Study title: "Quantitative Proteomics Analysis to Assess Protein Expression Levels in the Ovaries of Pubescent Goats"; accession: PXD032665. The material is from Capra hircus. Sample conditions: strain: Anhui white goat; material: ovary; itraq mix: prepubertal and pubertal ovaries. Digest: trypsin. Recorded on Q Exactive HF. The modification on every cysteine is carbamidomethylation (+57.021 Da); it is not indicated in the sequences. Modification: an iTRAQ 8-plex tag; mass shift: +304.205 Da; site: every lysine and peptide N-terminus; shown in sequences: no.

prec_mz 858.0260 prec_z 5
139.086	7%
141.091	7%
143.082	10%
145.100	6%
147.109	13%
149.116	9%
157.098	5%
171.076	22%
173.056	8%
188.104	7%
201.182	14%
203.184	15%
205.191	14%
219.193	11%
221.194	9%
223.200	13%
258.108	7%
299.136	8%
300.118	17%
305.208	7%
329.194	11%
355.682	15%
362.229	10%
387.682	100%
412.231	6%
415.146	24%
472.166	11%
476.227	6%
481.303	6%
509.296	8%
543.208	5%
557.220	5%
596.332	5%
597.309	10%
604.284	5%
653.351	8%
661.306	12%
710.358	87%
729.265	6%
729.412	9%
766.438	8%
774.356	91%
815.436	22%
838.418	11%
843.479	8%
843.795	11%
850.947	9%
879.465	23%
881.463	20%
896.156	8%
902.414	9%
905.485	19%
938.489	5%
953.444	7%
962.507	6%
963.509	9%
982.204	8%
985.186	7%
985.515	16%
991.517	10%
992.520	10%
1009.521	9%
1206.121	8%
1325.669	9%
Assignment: no confident match